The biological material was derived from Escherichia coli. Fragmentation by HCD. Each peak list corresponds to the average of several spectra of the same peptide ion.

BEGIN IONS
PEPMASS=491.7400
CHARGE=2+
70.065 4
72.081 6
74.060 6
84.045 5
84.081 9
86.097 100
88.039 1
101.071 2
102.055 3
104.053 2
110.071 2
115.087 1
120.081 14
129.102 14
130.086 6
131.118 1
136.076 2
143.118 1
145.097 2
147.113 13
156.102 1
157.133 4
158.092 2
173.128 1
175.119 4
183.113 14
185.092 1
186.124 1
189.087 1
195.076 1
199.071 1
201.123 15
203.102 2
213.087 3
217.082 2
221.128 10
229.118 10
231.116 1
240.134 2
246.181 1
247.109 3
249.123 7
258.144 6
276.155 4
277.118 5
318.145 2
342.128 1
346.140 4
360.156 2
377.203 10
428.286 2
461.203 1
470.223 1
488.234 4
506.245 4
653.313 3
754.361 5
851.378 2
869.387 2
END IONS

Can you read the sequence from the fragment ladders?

The precursor is at m/z 491.7400, its charge is 2+, and its neutral mass is 981.465 Da.

y ions in order from the C-terminus, measured from water plus a proton (19.018):
y1 147.113: +128.095 = K
y2 276.155: +129.042 = E
y3 377.203: +101.048 = T
y4 506.245: +129.042 = E
y5 653.313: +147.068 = F
y6 754.361: +101.048 = T
y7 869.387: +115.026 = D
The last y ion falls 113.09 short of MH+, which corresponds to L/I

The peptide LDTFETEK is the match, with a theoretical mass of 981.465 Da. The masses do not tell L from I, so that choice is not read from the ladders.

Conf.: 0.99
Fragment assignments: imm(T) (74.060), imm(E-H2O) (84.045), imm(K-NH3) (84.081), imm(L/I) (86.097), imm(D) (88.039), imm(E) (102.055), imm(F) (120.081), y1-H2O (129.102), y1-NH3 (130.086), y1 (147.113), DT-CO internal (189.087), DT-H2O internal (199.071), a2 (201.123), DT internal (217.082), TF-CO internal (221.128), b2 (229.118), TF-H2O internal (231.116), TF internal (249.123), y2-H2O (258.144), y2 (276.155), FE internal (277.118), y3 (377.203), y4-H2O (488.234), y4 (506.245), y5 (653.313), y6 (754.361), y7-H2O (851.378), y7 (869.387)